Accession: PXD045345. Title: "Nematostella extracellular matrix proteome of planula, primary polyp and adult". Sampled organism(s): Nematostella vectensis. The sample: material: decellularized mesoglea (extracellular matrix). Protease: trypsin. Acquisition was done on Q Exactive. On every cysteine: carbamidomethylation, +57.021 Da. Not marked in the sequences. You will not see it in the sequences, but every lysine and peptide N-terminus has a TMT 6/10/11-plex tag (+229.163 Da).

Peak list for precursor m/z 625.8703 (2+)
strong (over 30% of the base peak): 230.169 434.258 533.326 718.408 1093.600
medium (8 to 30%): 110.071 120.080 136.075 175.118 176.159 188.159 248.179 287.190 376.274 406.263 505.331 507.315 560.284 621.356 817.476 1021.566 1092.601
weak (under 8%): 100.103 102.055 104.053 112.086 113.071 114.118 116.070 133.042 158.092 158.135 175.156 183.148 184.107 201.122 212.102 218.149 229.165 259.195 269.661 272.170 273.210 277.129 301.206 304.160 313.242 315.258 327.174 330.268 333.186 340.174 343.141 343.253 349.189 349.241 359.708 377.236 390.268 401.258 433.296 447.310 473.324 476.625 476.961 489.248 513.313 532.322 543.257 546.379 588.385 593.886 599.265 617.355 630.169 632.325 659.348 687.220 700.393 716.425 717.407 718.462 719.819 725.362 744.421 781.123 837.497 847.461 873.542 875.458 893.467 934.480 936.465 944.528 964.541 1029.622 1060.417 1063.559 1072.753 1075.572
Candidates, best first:
  GFVPNMK [0.99]
Mods: only the fixed ones
Elemental formula: C52[13C]8H97N11[15N]2O13S
Calculated mass: 1249.7259 Da
Mass error: +0.1 ppm
Matched intensity: 62%
Bonds covered: 6 of 6
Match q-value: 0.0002
Protein's organism: Nematostella vectensis
Order not shown by the fragments: none
Assignments:
m/z 104.05: immonium M
m/z 120.08: immonium F
m/z 184.11: int PN-CO
m/z 212.10: int PN
m/z 230.17: intact tag
m/z 259.20: a1
m/z 287.19: b1
m/z 343.14: int PNM
m/z 359.71: y4^2+
m/z 376.27: y1
m/z 406.26: a2
m/z 434.26: b2
m/z 505.33: a3
m/z 507.32: y2
m/z 533.33: b3
m/z 617.36: prec-NH3^2+
m/z 621.36: y3
m/z 700.39: y4-H2O
m/z 716.43: a5
m/z 718.41: y4
m/z 744.42: b5
m/z 817.48: y5
m/z 847.46: a6
m/z 875.46: b6
m/z 964.54: y6